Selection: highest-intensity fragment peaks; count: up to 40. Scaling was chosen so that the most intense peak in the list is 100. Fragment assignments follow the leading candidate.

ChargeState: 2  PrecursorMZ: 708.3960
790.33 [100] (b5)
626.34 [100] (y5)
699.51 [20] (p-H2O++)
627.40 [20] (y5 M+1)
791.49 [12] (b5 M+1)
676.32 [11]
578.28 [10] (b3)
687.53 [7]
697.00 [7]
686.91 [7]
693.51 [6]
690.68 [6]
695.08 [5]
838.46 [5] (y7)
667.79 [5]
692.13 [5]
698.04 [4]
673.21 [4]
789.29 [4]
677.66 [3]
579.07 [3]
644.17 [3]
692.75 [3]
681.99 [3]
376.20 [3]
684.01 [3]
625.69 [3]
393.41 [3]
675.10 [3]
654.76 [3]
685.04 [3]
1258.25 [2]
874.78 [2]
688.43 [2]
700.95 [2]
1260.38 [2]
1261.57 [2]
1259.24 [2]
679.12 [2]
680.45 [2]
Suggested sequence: (+229.16)-YGQPDPLLQR
Conf.: 90%
Theoretical neutral mass: 1414.7772 Da; Intensity explained: 68%; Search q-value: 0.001; Order taken from the database: Y1-Q3, P4-D5, P6-R10

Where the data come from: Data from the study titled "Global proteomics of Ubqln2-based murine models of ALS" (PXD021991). The study's record names Homo sapiens and Mus musculus. Experimental condition: material: hippocampus; tmt channels: Ubqln2 knockout and wild type littermates mixed; method: TMT10-plex SPS-MS3, Orbitrap Fusion; fraction: 1. The proteins underwent trypsin digestion. The method of fragmentation was CID. Fragment tolerance: 0.5 m/z.